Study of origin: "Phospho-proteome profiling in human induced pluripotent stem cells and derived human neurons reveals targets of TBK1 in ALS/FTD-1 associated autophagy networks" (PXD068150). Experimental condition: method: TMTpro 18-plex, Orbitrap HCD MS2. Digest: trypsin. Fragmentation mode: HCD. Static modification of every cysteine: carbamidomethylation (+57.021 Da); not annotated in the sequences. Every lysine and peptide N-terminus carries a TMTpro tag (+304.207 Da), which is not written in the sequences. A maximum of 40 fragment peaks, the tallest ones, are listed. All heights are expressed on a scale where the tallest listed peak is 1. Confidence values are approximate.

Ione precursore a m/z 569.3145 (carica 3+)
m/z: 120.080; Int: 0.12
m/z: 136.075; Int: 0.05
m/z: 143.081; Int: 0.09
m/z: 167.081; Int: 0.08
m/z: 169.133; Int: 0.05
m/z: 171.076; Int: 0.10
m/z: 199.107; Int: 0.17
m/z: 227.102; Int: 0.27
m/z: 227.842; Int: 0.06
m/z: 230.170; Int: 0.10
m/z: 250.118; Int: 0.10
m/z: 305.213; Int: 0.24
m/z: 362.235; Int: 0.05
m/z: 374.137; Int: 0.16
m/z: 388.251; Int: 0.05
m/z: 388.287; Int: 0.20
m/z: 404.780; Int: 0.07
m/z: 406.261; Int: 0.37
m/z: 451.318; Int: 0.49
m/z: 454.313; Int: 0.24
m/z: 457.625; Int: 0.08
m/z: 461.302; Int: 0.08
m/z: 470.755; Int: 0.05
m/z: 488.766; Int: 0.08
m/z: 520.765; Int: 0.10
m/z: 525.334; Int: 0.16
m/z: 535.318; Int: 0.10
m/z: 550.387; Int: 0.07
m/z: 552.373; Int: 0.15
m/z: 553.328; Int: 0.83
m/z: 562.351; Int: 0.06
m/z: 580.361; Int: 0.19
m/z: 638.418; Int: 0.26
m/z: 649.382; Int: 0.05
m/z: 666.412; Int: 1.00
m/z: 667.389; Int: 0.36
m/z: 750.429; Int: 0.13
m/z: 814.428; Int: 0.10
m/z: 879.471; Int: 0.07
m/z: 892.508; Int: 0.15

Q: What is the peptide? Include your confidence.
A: TFLPEM(+15.99)SEK
Reliability: 0.99
Alternatives: none

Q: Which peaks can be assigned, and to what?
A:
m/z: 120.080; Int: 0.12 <F immonium>
m/z: 136.075; Int: 0.05 <?>
m/z: 143.081; Int: 0.09 <?>
m/z: 167.081; Int: 0.08 <?>
m/z: 169.133; Int: 0.05 <?>
m/z: 171.076; Int: 0.10 <?>
m/z: 199.107; Int: 0.17 <int. PE-CO>
m/z: 227.102; Int: 0.27 <int. PE>
m/z: 227.842; Int: 0.06 <?>
m/z: 230.170; Int: 0.10 <?>
m/z: 250.118; Int: 0.10 <?>
m/z: 305.213; Int: 0.24 <tag ion>
m/z: 362.235; Int: 0.05 <?>
m/z: 374.137; Int: 0.16 <int. PEM(+15.99)>
m/z: 388.251; Int: 0.05 <?>
m/z: 388.287; Int: 0.20 <?>
m/z: 404.780; Int: 0.07 <?>
m/z: 406.261; Int: 0.37 <b1>
m/z: 451.318; Int: 0.49 <y1>
m/z: 454.313; Int: 0.24 <?>
m/z: 457.625; Int: 0.08 <?>
m/z: 461.302; Int: 0.08 <?>
m/z: 470.755; Int: 0.05 <?>
m/z: 488.766; Int: 0.08 <y6-CH4SO++>
m/z: 520.765; Int: 0.10 <y6++>
m/z: 525.334; Int: 0.16 <a2>
m/z: 535.318; Int: 0.10 <b2-H2O>
m/z: 550.387; Int: 0.07 <?>
m/z: 552.373; Int: 0.15 <?>
m/z: 553.328; Int: 0.83 <b2>
m/z: 562.351; Int: 0.06 <y2-H2O>
m/z: 580.361; Int: 0.19 <y2>
m/z: 638.418; Int: 0.26 <a3>
m/z: 649.382; Int: 0.05 <y3-H2O>
m/z: 666.412; Int: 1.00 <b3>
m/z: 667.389; Int: 0.36 <y3>
m/z: 750.429; Int: 0.13 <y4-CH4SO>
m/z: 814.428; Int: 0.10 <y4>
m/z: 879.471; Int: 0.07 <y5-CH4SO>
m/z: 892.508; Int: 0.15 <b5>

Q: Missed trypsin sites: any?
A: No missed sites.